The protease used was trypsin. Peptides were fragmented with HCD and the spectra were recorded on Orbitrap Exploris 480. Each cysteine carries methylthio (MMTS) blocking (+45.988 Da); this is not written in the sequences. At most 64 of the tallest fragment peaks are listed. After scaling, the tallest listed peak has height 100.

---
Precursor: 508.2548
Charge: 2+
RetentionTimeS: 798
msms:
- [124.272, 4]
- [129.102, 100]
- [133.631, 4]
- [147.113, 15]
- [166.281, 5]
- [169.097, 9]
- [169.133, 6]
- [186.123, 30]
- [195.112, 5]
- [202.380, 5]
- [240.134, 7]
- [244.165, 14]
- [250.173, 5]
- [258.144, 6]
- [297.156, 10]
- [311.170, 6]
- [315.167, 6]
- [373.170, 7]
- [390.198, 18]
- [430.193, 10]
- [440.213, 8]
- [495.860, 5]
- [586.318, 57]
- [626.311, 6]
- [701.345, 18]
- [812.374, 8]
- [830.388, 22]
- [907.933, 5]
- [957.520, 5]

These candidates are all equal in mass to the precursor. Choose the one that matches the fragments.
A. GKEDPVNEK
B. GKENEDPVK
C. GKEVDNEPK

A

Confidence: confident
Ion assignments: y1-18 129.102; y1 147.113; b2-17 169.097; b2 186.123; y2-18 258.144; b3-18 297.156; PVN internal 311.170; b3 315.167; y3-17 373.170; y3 390.198; b4 430.193; PVNE internal 440.213; y5 586.318; b6 626.311; y6 701.345; y7-18 812.374; y7 830.388